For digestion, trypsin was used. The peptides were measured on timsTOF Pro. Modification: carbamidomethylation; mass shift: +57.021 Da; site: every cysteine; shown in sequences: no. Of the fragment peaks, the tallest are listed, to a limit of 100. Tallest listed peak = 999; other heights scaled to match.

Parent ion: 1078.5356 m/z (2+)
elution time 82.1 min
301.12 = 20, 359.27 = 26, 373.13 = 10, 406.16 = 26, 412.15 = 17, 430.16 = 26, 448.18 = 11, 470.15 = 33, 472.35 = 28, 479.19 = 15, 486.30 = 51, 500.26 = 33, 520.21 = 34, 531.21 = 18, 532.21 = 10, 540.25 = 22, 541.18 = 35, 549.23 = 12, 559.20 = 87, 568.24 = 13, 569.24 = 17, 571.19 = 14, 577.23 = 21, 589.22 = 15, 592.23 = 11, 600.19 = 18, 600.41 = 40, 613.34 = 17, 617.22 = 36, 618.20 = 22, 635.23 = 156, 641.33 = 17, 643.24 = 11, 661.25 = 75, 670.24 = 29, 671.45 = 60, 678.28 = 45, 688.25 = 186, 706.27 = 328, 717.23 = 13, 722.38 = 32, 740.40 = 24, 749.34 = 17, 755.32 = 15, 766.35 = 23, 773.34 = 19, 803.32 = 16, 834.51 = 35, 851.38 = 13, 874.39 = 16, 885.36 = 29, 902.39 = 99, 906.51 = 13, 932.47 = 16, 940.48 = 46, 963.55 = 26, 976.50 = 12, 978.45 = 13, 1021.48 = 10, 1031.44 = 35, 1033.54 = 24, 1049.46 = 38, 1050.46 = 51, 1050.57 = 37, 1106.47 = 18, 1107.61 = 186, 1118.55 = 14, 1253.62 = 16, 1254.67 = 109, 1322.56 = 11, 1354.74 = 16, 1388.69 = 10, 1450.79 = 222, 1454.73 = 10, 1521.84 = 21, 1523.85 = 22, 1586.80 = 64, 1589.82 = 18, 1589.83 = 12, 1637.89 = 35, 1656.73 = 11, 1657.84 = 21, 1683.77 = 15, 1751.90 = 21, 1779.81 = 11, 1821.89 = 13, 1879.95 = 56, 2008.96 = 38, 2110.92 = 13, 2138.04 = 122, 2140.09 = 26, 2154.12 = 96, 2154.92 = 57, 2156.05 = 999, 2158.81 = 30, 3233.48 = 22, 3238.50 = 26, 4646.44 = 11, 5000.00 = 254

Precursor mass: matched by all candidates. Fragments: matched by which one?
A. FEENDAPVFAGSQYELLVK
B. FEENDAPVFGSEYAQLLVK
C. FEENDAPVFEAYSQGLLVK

Selected: B, FEENDAPVFGSEYAQLLVK. Matched b and y ions stand at 16 for A, 22 for B and 16 for C.

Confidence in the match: 0.99
Fragment matches: y3 (359.27), y4 (472.35), y5 (600.41), y6 (671.45), y7 (834.51), y8 (963.55), y9 (1050.57), y10 (1107.61), y11 (1254.67), y13 (1450.79), y14 (1521.84), y17 (1879.95), y17++ (940.48), b3 (406.16), b4 (520.21), b5 (635.23), b6 (706.27), b7 (803.32), b8 (902.39), b9 (1049.46), b10 (1106.47), b12 (1322.56), b5-H2O (617.22), b5-NH3 (618.20), b8-NH3 (885.36), b9-H2O (1031.44), b16-H2O (1779.81), a6 (678.28), a8 (874.39), parent (2156.05), NDA internal (301.12), EEN internal (373.13), ENDA internal (430.16)
Probable second peptide in the scan: EGFYAPTPDFCNGIVPLTR/2 at m/z 1077.53, with y4 (486.30), b5 (568.24), b7 (766.35), y12 (1388.69), y14 (1586.80), y15 (1657.84)